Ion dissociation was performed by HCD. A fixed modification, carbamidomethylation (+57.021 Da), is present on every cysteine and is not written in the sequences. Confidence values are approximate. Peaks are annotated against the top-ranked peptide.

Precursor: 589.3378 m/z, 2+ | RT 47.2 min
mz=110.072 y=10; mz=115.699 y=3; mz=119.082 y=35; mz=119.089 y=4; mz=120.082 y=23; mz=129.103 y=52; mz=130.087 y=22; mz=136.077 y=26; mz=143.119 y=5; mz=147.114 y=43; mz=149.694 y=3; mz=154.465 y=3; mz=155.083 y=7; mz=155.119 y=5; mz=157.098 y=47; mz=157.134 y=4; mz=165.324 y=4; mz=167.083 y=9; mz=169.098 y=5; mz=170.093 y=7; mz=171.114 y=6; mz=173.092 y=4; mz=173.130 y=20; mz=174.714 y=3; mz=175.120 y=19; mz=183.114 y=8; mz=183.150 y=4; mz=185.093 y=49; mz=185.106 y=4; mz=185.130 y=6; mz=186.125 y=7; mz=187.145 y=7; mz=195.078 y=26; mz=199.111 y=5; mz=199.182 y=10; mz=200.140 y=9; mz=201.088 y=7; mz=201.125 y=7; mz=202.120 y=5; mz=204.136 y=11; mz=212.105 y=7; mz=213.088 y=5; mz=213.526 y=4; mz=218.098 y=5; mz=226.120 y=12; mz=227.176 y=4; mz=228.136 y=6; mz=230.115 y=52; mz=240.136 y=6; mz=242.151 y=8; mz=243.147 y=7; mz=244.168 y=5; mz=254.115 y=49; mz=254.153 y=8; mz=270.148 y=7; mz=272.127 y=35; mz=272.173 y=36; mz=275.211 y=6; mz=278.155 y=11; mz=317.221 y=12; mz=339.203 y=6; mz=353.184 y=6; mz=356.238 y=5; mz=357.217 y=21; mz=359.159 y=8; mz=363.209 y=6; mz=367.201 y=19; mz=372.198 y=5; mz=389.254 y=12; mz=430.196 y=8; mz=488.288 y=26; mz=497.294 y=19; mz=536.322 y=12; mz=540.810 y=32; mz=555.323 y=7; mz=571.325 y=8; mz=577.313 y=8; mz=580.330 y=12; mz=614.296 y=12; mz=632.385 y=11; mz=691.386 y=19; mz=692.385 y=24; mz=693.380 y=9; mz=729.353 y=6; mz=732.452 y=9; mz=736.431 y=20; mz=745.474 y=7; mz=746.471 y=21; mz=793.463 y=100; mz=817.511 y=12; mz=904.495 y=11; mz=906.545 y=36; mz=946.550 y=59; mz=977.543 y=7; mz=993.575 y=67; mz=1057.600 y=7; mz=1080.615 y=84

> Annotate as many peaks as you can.
147.114: y1 +K
275.211: y2 +K
389.254: y3 +N
536.322: y4 +F
793.463: y7 +GSL
906.545: y8 +L
993.575: y9 +S
497.294: y9^2
1080.615: y10 +S
540.810: y10^2
185.093: b2 +PS
272.127: b3 +S
129.103: y1-H2O
130.087: y1-NH3
632.385: y5-NH3
488.288: y9-H2O^2
167.083: b2-H2O
254.115: b3-H2O
367.201: b4-H2O
157.098: a2
580.330: prec-H2O^2
143.119: internal LG-CO
171.114: internal LG
173.130: internal SL-CO
183.114: internal SL-H2O
201.125: internal SL
243.147: internal NK
120.082: imm(F)

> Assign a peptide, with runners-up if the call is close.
{"PSSLGSLFNKK": 0.99}

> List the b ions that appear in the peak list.
b2 and b3.